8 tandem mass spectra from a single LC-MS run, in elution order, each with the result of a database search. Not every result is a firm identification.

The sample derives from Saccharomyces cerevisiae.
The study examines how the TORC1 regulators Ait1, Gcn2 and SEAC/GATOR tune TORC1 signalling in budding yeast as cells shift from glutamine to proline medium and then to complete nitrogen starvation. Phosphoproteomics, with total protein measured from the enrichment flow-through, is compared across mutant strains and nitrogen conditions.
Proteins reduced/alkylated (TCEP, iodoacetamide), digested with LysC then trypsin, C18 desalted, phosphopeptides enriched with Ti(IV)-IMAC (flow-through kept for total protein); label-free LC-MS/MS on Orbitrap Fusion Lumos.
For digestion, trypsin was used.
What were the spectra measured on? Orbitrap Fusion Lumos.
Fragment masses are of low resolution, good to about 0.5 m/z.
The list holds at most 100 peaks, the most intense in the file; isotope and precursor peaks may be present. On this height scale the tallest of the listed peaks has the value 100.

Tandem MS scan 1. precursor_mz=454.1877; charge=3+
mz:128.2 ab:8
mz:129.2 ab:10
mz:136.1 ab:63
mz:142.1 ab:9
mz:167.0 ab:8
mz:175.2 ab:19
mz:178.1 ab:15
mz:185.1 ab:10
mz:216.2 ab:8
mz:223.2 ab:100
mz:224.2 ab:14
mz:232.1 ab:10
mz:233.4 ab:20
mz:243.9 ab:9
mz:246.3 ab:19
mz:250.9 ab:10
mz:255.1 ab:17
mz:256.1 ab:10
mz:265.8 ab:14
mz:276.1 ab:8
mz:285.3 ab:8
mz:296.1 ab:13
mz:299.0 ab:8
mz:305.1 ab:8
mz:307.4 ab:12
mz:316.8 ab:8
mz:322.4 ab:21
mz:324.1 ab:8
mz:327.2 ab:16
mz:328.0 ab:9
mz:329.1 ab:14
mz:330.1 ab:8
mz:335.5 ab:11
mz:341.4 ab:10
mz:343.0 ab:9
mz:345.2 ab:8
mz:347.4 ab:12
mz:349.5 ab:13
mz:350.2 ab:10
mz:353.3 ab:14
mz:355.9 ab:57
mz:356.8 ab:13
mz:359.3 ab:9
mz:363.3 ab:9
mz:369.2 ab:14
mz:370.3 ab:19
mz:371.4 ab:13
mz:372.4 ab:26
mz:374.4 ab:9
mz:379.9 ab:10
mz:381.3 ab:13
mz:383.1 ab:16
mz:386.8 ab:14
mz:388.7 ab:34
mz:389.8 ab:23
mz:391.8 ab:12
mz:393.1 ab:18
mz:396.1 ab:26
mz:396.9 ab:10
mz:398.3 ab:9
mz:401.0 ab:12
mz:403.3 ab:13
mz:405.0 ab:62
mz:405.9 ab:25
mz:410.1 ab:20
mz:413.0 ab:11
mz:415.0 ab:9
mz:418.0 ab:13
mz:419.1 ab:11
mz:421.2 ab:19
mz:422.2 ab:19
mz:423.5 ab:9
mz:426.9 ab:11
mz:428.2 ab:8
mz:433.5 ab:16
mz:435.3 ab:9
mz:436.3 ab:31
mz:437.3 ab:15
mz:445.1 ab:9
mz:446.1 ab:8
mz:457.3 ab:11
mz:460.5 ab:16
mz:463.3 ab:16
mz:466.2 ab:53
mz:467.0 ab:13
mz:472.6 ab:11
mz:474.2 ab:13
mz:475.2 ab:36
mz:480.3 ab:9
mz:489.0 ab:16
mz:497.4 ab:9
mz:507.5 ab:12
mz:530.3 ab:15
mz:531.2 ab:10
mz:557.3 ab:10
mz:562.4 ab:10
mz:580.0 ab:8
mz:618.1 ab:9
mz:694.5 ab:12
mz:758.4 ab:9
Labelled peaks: y1 (175.2); y2 (246.3); y3 (393.1); y4 (530.3); y5^2 (322.4); y6 (758.4); y6^2 (379.9); b3 (418.0); b4 (489.0); Y immonium (136.1)
Shortlist:
#1 S[Phospho]YSANDLHM[Oxidation]AR: weak
#2 SYS[Phospho]ANDLHM[Oxidation]AR: very weak
#3 SY[Phospho]SANDLHM[Oxidation]AR: very weak
The peaks do not settle the modification site.

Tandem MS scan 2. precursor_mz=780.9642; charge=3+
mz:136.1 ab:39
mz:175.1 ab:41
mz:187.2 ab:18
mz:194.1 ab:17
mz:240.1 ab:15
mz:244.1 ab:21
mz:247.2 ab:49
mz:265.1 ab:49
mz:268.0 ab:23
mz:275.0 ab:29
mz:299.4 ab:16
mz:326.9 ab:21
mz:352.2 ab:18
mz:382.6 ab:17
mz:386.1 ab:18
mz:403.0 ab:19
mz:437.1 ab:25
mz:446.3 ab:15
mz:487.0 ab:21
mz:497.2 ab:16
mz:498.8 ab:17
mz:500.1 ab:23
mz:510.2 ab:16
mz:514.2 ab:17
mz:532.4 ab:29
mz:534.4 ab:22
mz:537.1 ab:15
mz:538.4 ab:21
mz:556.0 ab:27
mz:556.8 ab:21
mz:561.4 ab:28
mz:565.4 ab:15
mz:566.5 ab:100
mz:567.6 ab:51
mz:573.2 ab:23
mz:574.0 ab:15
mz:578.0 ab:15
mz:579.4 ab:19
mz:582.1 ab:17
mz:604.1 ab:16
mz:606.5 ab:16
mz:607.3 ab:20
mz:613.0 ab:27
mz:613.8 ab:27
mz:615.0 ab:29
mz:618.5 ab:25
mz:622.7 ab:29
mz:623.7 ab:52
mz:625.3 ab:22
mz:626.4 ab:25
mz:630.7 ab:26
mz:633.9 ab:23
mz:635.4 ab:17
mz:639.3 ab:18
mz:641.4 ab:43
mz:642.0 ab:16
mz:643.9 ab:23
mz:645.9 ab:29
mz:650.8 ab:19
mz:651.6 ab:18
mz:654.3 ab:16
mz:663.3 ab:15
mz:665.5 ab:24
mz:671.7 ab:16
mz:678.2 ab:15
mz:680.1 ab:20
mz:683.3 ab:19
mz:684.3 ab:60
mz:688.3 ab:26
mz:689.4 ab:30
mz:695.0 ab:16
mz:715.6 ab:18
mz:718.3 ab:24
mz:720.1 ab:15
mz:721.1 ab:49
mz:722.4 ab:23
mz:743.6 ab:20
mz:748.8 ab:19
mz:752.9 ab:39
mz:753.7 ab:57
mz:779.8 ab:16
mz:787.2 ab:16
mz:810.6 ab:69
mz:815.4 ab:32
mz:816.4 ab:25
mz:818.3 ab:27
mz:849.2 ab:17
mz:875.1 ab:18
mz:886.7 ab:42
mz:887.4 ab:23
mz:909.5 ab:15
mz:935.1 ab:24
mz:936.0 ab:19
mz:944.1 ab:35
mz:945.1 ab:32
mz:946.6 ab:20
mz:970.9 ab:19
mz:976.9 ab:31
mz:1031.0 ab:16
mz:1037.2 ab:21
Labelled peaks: y1 (175.1); y4 (446.3); y6 (678.2); y7 (815.4); y9^2 (566.5); y10^2 (623.7); y11^2 (688.3); y12^2 (752.9); y13^2 (810.6); a2 (265.1); Y immonium (136.1)
Shortlist:
#1 EYDS[Phospho]M[Oxidation]DEEDC[Carbamidomethyl]RHTMSAIR: weak
#2 EY[Phospho]DSM[Oxidation]DEEDC[Carbamidomethyl]RHTMSAIR: weak
The peaks do not settle the modification site.

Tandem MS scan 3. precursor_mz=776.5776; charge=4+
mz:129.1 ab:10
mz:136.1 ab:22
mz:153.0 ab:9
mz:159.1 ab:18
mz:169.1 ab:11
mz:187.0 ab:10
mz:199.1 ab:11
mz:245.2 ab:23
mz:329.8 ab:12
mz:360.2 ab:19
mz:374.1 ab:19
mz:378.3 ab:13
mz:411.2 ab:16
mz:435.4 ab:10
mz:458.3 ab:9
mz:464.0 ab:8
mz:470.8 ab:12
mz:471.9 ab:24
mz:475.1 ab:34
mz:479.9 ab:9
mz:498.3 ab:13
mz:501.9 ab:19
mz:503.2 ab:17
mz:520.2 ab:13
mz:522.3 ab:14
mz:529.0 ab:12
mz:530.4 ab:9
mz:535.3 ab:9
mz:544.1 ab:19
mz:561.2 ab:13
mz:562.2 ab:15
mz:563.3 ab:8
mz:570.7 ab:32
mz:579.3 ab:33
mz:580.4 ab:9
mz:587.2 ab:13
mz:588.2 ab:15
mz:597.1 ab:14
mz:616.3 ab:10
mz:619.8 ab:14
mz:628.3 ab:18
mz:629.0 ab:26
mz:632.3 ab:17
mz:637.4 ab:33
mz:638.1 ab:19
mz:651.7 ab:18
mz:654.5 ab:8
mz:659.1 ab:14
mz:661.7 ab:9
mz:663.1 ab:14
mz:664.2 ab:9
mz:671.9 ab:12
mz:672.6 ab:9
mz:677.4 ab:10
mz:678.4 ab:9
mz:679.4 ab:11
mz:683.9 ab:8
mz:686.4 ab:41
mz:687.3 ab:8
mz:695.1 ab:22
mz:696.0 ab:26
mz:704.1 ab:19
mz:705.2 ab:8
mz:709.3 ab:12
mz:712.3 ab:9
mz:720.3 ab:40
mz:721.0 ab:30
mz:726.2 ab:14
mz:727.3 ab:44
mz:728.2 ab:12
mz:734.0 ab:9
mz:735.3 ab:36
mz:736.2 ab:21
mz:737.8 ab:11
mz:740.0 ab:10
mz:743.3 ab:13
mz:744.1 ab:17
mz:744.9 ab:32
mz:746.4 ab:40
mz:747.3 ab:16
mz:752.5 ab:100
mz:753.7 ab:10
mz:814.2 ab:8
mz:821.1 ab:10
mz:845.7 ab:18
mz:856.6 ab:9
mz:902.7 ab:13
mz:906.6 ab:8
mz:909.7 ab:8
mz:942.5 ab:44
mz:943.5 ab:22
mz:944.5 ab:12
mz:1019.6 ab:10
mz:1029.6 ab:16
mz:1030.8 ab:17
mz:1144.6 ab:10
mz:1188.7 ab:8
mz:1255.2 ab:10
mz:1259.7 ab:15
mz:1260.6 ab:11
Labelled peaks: y3 (374.1); y4 (503.2); y5 (632.3); y6 (746.4); y8 (942.5); y9 (1029.6); y10 (1144.6); y11 (1259.7); b9^2 (522.3); b11^2 (637.4); y1-H2O (129.1); b11-H3PO4^2 (588.2); b13-H2O^2 (735.3); y6 iso1 (747.3); y8 iso1 (943.5); y11 iso1 (1260.6)
Shortlist:
#1 ESVHNHS[Phospho]DGDDVDIPM[Oxidation]DDSPVNEEARK: moderate
#2 ES[Phospho]VHNHSDGDDVDIPM[Oxidation]DDSPVNEEARK: very weak
The peaks do not settle the modification site.

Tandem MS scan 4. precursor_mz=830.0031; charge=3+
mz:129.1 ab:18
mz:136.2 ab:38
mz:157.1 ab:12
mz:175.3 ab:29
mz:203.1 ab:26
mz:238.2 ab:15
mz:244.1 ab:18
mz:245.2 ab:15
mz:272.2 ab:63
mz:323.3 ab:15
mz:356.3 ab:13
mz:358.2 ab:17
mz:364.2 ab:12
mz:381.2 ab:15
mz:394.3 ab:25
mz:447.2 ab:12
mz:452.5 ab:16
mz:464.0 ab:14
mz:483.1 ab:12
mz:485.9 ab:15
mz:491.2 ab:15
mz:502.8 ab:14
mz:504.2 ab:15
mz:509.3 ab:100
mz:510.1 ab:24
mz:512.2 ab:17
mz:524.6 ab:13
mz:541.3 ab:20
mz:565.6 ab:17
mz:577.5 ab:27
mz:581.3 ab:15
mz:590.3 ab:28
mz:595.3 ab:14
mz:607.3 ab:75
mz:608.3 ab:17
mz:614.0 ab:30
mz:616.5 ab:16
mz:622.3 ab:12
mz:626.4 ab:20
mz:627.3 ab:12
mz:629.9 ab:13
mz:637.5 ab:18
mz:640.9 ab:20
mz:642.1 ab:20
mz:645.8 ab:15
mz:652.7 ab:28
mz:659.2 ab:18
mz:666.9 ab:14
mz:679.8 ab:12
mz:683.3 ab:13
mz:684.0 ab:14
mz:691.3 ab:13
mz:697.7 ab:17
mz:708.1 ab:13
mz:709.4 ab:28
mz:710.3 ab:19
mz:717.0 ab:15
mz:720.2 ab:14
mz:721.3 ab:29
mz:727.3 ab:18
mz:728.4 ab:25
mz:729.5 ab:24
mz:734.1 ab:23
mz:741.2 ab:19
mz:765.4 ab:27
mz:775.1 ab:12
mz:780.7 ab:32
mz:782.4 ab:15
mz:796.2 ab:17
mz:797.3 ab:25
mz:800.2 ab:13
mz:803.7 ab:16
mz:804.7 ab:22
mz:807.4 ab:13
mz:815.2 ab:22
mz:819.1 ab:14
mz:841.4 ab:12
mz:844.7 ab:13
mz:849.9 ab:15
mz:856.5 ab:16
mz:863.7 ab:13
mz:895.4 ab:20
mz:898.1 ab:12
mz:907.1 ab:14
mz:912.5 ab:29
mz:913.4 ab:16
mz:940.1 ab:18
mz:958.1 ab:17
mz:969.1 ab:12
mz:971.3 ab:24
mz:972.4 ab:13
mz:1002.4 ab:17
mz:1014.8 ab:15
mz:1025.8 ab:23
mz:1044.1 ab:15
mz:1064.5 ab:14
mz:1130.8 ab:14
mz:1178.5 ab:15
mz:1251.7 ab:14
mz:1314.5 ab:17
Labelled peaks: y1 (175.3); y2 (272.2); y5 (607.3); y7 (807.4); y11^2 (637.5); b2 (203.1); b7 (728.4); b8 (815.2); b16^2 (841.4); b20^2 (1025.8); y5-H3PO4 (509.3); y6-H3PO4 (622.3); y7-H3PO4 (709.4)
Shortlist:
#1 SDESAHTSSSPEANNS[Phospho]SLPAS[Phospho]PR: weak
#2 SDESAHTSSS[Phospho]PEANNSSLPAS[Phospho]PR: very weak
#3 SDESAHTSS[Phospho]SPEANNSSLPAS[Phospho]PR: very weak
The peaks do not settle the modification site.

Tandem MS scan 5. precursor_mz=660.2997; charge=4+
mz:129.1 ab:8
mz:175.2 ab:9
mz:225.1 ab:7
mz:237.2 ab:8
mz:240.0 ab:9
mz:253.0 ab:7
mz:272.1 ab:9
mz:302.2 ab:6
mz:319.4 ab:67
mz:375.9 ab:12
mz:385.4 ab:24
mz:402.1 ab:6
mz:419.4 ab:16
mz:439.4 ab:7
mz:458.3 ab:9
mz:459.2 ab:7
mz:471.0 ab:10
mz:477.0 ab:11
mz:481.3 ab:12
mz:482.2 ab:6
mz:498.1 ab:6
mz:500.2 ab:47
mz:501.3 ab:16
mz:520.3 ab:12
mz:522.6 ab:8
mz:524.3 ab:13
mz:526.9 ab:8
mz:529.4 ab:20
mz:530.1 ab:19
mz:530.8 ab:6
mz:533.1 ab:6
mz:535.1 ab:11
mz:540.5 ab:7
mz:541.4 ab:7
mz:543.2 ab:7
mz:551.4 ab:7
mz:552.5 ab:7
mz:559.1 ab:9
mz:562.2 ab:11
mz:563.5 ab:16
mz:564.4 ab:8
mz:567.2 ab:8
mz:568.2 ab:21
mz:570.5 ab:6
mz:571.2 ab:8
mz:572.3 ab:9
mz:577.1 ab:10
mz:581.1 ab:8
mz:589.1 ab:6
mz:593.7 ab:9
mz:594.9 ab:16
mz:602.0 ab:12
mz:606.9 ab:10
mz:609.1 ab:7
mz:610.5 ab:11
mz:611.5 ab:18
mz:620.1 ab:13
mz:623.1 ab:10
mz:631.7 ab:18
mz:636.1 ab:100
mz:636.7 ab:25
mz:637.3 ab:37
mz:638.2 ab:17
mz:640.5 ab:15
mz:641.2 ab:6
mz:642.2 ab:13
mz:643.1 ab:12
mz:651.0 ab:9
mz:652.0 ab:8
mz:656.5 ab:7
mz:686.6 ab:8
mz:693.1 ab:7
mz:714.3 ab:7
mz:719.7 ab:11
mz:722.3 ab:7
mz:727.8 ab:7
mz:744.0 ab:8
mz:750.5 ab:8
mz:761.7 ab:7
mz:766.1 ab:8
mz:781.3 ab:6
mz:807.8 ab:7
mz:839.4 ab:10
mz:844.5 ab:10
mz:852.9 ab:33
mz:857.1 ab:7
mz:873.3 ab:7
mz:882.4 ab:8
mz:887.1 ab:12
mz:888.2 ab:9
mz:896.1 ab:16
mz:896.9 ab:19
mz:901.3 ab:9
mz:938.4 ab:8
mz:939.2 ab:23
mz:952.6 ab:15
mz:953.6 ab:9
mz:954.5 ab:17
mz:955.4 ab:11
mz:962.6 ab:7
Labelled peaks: y1 (175.2); y2 (272.1); y3 (385.4); y4 (500.2); y5 (637.3); y5^2 (319.4); y6 (750.5); y6^2 (375.9); y8 (952.6); b8^2 (526.9); b14^2 (901.3); b4-H3PO4 (481.3); b7-H3PO4 (839.4); b8-H3PO4 (954.5); b14-H3PO4^2 (852.9); b15-H3PO4^2 (896.1); a1 (129.1); precursor-H3PO4^4 (636.1); y4 iso1 (501.3); y5 iso1 (638.2); y8 iso1 (953.6); b8-H3PO4 iso1 (955.4)
Shortlist:
#1 RQIT[Phospho]NEDDERYGEDSIHDLPR: strong
#2 RQITNEDDERY[Phospho]GEDSIHDLPR: very weak
The peaks do not settle the modification site.

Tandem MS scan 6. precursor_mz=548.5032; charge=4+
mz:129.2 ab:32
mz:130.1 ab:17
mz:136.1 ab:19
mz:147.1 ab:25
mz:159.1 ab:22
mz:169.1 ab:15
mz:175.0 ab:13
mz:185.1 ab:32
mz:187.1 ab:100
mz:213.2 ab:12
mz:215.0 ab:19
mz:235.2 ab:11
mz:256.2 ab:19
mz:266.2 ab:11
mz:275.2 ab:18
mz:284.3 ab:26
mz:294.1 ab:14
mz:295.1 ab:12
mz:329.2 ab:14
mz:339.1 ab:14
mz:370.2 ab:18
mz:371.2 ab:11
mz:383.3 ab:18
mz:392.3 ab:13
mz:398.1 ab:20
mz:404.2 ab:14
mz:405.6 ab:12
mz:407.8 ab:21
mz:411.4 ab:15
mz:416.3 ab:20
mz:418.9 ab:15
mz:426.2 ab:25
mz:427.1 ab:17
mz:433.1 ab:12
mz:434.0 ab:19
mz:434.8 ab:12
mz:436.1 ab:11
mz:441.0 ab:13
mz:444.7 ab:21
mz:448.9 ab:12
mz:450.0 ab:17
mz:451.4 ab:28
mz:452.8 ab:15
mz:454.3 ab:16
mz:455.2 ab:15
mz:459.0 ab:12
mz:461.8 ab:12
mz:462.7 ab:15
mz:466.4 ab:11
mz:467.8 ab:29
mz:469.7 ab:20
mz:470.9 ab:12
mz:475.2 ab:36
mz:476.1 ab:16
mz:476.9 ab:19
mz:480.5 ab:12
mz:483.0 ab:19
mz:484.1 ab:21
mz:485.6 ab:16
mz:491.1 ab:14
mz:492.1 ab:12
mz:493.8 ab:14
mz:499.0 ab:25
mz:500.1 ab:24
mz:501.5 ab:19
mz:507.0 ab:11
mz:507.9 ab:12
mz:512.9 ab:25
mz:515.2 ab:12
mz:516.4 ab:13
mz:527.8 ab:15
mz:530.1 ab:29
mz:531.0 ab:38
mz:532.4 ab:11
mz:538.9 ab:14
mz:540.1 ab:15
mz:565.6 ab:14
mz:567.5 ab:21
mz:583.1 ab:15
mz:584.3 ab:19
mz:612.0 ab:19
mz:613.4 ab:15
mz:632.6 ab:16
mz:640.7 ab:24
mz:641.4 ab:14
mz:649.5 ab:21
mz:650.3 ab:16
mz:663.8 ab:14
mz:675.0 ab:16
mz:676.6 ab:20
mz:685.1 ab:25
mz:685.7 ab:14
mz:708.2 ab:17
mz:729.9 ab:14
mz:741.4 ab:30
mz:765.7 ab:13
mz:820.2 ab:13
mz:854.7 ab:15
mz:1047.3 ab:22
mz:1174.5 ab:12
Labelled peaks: y1 (147.1); y2 (275.2); y4 (475.2); y6 (741.4); b2 (215.0); b3 (329.2); b4 (426.2); a2 (187.1); W immonium (159.1)
Shortlist:
#1 DVNPWLANES[Phospho]DEEHTVKK: very strong

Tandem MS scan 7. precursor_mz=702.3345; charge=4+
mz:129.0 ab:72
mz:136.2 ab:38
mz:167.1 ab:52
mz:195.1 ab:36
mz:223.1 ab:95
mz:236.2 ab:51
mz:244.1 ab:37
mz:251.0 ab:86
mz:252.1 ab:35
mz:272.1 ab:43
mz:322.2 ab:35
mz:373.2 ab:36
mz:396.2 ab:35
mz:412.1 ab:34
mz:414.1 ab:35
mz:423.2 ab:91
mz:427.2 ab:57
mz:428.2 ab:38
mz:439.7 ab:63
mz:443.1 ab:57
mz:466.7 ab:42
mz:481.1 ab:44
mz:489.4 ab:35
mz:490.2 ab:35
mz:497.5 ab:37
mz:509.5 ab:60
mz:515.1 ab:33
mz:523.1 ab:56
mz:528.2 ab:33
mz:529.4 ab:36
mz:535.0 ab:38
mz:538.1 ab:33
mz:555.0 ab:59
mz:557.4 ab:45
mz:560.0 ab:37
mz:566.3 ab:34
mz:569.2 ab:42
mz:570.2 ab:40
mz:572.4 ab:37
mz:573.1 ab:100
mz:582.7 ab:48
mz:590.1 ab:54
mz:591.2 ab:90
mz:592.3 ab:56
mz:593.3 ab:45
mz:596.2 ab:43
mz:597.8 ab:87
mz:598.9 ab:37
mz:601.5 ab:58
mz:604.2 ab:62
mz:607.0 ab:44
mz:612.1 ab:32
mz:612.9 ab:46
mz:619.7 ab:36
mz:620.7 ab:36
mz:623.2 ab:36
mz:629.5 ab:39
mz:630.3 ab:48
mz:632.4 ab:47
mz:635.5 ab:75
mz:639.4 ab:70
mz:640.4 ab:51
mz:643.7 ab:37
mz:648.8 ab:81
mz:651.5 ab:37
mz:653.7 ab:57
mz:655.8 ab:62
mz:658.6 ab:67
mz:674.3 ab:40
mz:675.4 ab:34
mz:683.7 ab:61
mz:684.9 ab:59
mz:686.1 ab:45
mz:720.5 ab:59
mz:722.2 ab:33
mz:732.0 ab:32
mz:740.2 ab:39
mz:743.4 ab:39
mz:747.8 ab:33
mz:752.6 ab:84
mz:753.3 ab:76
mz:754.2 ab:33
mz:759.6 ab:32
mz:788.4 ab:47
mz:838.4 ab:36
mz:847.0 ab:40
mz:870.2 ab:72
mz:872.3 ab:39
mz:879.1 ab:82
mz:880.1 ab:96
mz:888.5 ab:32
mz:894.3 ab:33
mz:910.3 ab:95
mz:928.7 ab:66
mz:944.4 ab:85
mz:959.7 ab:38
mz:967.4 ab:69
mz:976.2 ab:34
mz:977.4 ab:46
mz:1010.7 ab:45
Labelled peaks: y2 (272.1); y13^2 (752.6); b2 (251.0); b3 (322.2); b4 (423.2); b6 (591.2); a2 (223.1)
Shortlist:
#1 HIATPAPS[Phospho]PPSS[Phospho]PQLM[Oxidation]HLGEGPRPR: moderate
#2 HIATPAPS[Phospho]PPS[Phospho]SPQLM[Oxidation]HLGEGPRPR: very weak
#3 HIATPAPSPPS[Phospho]S[Phospho]PQLM[Oxidation]HLGEGPRPR: very weak
The peaks do not settle the modification site.

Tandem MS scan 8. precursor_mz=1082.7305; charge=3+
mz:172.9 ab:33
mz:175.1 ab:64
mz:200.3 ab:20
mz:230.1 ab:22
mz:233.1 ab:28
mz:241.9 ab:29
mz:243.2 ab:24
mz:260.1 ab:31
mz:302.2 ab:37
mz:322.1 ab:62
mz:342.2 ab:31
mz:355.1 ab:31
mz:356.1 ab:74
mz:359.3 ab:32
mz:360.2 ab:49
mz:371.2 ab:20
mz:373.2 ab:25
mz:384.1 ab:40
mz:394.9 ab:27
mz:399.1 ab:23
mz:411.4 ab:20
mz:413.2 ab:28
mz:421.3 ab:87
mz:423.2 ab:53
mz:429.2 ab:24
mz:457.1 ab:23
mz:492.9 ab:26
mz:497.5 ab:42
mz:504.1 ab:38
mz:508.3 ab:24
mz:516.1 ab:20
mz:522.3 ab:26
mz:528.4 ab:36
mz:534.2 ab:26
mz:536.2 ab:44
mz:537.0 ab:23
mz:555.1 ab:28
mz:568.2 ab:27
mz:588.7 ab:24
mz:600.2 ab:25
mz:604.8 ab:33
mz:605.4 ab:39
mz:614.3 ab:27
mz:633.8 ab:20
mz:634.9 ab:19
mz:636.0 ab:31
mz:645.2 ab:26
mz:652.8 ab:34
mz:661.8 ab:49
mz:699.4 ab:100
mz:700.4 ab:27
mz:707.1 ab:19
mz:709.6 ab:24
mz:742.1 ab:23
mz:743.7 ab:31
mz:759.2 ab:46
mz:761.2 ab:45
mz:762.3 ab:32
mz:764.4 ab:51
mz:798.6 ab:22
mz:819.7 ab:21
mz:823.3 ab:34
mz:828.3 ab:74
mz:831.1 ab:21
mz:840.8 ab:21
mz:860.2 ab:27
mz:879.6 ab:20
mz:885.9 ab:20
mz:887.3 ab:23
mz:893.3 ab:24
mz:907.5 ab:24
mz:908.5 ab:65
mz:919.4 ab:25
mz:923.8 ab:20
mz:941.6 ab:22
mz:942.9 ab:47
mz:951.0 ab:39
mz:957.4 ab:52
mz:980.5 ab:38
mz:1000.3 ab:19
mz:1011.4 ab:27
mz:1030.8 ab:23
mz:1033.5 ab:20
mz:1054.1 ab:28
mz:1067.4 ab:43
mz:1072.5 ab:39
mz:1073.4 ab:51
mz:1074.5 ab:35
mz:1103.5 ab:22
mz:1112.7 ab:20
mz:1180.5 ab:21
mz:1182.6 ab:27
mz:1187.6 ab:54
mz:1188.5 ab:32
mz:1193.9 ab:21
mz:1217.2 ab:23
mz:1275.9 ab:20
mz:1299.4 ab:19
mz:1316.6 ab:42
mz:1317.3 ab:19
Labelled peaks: y1 (175.1); y2 (322.1); y3 (421.3); y4 (536.2); y5 (699.4); y6 (828.3); y7 (957.4); y8 (1072.5); y9 (1187.6); y10 (1316.6); y18^2 (1054.1); b18^2 (908.5); y10-NH3 (1299.4); b6-H3PO4 (555.1); y5 iso1 (700.4); y9 iso1 (1188.5)
Shortlist:
#1 GS[Phospho]LEGEDNGNSDGADGEMDEDDEEYDVFR: moderate
#2 GSLEGEDNGNS[Phospho]DGADGEMDEDDEEYDVFR: very weak
The peaks do not settle the modification site.